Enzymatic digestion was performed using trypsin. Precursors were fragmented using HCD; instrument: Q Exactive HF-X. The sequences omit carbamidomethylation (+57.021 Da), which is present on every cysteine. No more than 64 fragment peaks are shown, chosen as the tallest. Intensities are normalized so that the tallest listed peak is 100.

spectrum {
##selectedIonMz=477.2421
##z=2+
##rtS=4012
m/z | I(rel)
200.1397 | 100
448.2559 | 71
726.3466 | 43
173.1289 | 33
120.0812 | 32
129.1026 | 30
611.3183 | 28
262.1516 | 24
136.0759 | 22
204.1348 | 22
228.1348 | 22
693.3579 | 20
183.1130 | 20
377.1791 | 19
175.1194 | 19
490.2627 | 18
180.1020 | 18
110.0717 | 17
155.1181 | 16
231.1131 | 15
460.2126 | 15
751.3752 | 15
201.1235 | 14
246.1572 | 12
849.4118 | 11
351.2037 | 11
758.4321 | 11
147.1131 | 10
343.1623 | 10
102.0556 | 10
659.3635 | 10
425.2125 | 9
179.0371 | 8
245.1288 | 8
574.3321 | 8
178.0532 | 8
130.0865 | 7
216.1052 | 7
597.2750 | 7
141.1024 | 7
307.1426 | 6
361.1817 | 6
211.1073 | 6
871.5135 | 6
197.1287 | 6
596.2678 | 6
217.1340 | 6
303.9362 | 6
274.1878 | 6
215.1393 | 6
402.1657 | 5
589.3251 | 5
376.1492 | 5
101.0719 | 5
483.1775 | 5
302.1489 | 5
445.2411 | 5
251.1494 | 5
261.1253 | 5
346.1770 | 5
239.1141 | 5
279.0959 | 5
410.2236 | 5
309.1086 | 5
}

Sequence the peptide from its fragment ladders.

Charge 2+ and m/z 477.2421 put the neutral mass of the precursor at 952.470 Da.

y-ion series, C-terminus onward, starting at 19.018 (water plus a proton):
y1 147.1131: +128.0953 = K
y2 204.1348: +57.0217 = G
y3 351.2037: +147.0689 = F
y4 448.2559: +97.0522 = P
y5 611.3183: +163.0624 = Y
y6 726.3466: +115.0283 = D
Difference between MH+ and the last y ion: 227.13 = a mass that would fit A + R, or L/I + N, or Q + V

b ions read from the N-terminal end; the starting point is a proton (1.007):
b2 228.1348: +227.1275 = a mass that would fit A + R, or L/I + N, or Q + V
b3 343.1623: +115.0275 = D

Sequence with mass gaps: [227.1275]DYPFGK.

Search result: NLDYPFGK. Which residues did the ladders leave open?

227.1275 = NL (calculated 227.127)
Total: 952.465 Da calculated, 952.470 Da from the precursor.

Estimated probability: 99%
Peak labels:
immonium F	120.0812
y1-H2O	129.1026
y1-NH3	130.0865
immonium Y	136.0759
y1	147.1131
a2	200.1397
y2	204.1348
b2-NH3	211.1073
PF-CO internal	217.1340
b2	228.1348
PF internal	245.1288
YP internal	261.1253
DY internal	279.0959
PFG internal	302.1489
b3	343.1623
y3	351.2037
DYP internal	376.1492
y4	448.2559
y5	611.3183
y6	726.3466